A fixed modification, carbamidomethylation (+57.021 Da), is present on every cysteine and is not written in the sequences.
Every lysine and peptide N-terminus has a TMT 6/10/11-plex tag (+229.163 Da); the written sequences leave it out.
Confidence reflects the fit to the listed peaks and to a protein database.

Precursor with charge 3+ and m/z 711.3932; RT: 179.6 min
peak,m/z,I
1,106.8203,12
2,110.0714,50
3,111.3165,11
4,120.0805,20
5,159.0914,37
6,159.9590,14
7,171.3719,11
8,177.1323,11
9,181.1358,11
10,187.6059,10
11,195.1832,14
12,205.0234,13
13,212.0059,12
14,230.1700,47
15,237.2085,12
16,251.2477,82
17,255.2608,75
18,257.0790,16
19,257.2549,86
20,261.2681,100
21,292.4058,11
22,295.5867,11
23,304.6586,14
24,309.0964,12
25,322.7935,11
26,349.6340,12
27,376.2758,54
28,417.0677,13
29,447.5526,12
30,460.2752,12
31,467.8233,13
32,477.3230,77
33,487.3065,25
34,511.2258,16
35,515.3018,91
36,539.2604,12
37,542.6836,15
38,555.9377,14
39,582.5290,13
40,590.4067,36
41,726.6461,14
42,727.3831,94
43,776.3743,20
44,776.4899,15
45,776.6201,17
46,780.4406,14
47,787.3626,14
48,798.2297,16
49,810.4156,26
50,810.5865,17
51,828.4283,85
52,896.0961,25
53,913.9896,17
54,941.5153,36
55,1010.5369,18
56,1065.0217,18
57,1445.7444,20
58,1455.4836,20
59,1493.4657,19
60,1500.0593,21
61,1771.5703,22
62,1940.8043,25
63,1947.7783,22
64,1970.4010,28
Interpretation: DGLPDTLSQAEWLTK, 99%
Modifications: only the fixed ones; Chemical formula: C90[13C]8H156N20[15N]2O30; Calculated monoisotopic mass: 2131.1567 Da; Cleavages seen: 8 of 14; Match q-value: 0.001; Residues whose order the peaks leave open: D1-L3, P4-D5, S8-E11
Fragment annotation:
159.0914: immonium W
230.1700: intact tag
376.2758: y1
477.3230: y2
487.3065: a3
515.3018: b3
590.4067: y3
727.3831: b5
776.4899: y4
810.4156: b6-H2O
828.4283: b6
941.5153: b7
1010.5369: b8-H2O

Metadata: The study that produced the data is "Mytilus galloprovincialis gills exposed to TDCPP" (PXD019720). The specimen is from Mytilus galloprovincialis. Sample details: run type: fraction series; material: gills; mixed conditions: control, solvent control (acetone) and TDCPP 10 µg/L at 7 and 28 days; extract: high pH reversed-phase peptide fraction; fraction: fraction 5. The proteins were cleaved with trypsin. Mass spectrometer used: LTQ Orbitrap Elite.